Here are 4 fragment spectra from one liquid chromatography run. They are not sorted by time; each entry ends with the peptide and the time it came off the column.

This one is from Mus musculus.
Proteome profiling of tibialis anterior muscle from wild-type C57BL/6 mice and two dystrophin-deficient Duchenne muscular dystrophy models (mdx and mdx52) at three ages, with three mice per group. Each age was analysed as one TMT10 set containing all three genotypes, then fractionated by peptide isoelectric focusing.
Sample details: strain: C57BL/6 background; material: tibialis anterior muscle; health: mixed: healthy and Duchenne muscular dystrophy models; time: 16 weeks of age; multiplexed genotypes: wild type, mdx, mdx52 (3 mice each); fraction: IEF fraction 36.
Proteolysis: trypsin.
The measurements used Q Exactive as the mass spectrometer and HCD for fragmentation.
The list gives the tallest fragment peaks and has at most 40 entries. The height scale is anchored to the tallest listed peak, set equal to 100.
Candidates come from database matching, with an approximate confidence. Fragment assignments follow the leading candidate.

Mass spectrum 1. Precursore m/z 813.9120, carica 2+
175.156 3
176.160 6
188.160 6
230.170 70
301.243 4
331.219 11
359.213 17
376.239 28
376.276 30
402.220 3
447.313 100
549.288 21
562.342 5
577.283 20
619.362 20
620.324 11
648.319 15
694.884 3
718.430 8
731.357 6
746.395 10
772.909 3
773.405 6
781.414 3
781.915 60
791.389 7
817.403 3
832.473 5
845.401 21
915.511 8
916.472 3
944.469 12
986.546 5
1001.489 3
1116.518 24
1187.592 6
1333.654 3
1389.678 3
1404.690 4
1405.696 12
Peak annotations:
376.276: y(1)
447.313: y(2)
562.342: y(3)
619.362: y(4)
718.430: y(5)
832.473: y(6)
359.213: b(1)
577.283: b(2)
648.319: b(3)
915.511: y(7)-CH4SO
986.546: y(8)-CH4SO
731.357: b(4)-CH4SO
845.401: b(5)-CH4SO
944.469: b(6)-CH4SO
1001.489: b(7)-CH4SO
1116.518: b(8)-CH4SO
331.219: a(1)
549.288: a(2)
620.324: a(3)
781.915: precursor-CH4SO²⁺
230.170: whole tag
Top hit: [+229.1629]-EW[+31.9898]AM[+15.9949]NVGDAK[+229.1629], 0.90
Retention time: 33.4 min

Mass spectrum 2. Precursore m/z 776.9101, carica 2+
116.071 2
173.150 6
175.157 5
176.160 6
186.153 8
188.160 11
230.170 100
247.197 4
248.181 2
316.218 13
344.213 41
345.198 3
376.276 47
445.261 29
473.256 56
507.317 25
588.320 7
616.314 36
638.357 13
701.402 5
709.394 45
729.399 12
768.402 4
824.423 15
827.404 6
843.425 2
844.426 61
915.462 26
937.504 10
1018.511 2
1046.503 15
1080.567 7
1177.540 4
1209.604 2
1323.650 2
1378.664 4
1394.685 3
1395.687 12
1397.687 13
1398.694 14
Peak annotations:
376.276: y(1)
507.317: y(2)
638.357: y(3)
709.394: y(4)
824.423: y(5)
937.504: y(6)
1080.567: y(7)
1209.604: y(8)
344.213: b(1)
473.256: b(2)
616.314: b(3)
729.399: b(4)
844.426: b(5)
915.462: b(6)
1046.503: b(7)
1177.540: b(8)
827.404: b(5)-NH3
316.218: a(1)
445.261: a(2)
588.320: a(3)
701.402: a(4)
1018.511: a(7)
768.402: precursor-NH3²⁺
230.170: whole tag
Top hit: [+229.1629]-NEE[+14.0157]LDAMMK[+229.1629], 0.90
Retention time: 48.3 min

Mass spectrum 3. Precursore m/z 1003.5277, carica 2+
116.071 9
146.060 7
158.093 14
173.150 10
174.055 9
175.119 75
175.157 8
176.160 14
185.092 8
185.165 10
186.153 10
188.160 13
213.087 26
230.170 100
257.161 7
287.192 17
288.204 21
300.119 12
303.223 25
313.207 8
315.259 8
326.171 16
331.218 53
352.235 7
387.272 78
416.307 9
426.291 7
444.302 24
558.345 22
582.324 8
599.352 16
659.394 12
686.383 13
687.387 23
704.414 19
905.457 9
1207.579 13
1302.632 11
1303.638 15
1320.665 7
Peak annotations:
175.119: y(1)
387.272: y(3)
599.352: y(5)
686.383: y(6)
331.218: b(1)
444.302: b(2)
558.345: b(3)
687.387: b(4)
905.457: b(5)
1207.579: b(8)
1320.665: b(9)
158.093: y(1)-NH3
257.161: y(2)-NH3
582.324: y(5)-NH3
426.291: b(2)-H2O
1303.638: b(9)-NH3
303.223: a(1)
416.307: a(2)
659.394: a(4)
185.092: int(SP)
213.087: int(PD)
300.119: int(SPD)
326.171: int(PDL)
230.170: whole tag
Top hit: [+229.1629]-TLNEW[+31.9898]SSQISPDLVR, 0.90
Retention time: 50.6 min

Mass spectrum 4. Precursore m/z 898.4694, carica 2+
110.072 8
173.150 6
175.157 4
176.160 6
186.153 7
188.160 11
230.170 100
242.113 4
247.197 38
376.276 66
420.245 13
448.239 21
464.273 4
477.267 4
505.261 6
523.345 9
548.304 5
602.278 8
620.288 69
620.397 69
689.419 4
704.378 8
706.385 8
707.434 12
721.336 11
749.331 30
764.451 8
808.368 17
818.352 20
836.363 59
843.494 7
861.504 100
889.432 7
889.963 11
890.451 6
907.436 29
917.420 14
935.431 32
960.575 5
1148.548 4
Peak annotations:
376.276: y(1)
523.345: y(2)
620.397: y(3)
707.434: y(4)
764.451: y(5)
861.504: y(6)
960.575: y(7)
448.239: b(1)
505.261: b(2)
620.288: b(3)
749.331: b(4)
836.363: b(5)
935.431: b(6)
689.419: y(4)-H2O
843.494: y(6)-H2O
602.278: b(3)-H2O
818.352: b(5)-H2O
917.420: b(6)-H2O
420.245: a(1)
477.267: a(2)
721.336: a(4)
808.368: a(5)
907.436: a(6)
889.963: precursor-NH3²⁺
242.113: int(PGS)
230.170: whole tag
Top hit: [+229.1629]-W[+31.9898]GDESVPGSPFK[+229.1629], 0.90
Retention time: 48.4 min